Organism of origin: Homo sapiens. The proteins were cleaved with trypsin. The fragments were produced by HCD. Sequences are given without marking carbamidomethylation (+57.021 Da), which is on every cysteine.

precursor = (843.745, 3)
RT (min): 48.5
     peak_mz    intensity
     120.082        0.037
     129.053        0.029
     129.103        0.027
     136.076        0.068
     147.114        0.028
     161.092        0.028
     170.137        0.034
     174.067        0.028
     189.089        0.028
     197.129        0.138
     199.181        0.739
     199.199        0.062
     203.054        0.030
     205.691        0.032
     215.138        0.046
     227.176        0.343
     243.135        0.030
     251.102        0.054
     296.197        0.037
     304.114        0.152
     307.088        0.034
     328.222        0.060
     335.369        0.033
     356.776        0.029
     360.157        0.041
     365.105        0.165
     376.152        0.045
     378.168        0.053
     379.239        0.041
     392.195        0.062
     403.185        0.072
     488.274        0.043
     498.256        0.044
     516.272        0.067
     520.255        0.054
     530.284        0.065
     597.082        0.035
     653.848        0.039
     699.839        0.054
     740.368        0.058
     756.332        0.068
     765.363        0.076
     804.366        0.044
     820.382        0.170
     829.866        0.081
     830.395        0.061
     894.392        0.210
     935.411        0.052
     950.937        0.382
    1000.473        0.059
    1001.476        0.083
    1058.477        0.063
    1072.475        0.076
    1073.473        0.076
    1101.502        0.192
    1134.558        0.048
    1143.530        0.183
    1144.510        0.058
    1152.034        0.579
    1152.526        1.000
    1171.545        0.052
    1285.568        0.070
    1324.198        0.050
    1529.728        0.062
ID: LITSDVLEEMLNVHDHYQNMK (prob. 99%)
Modified residues: none
Molecular formula: C109H173N29O36S2
Source protein: snRNA-activating protein complex subunit 1 (SNAPC1, Q16533)
Organism: Homo sapiens
Observed mass: 2528.213 Da
Assignments:
y1: 147.114
y3: 392.195
y4: 520.255
y6: 820.382
y7: 935.411
y8: 1072.475
y9: 1171.545
y10: 1285.568
y11²⁺: 699.839
y12: 1529.728
y12²⁺: 765.363
y13²⁺: 829.866
y14²⁺: 894.392
y15²⁺: 950.937
y16²⁺: 1000.473
y18²⁺: 1101.502
y19²⁺: 1152.034
b2: 227.176
b3: 328.222
b5: 530.284
y1-H2O: 129.103
y19-NH3²⁺: 1143.530
a2: 199.181
int(TS-CO): 161.092
int(TS): 189.089
int(IT-H2O): 197.129
int(IT): 215.138
int(LE): 243.135
int(TSD): 304.114
int(TSDV): 403.185
imm. Y: 136.076
y8 iso1: 1073.473
y19²⁺ iso1: 1152.526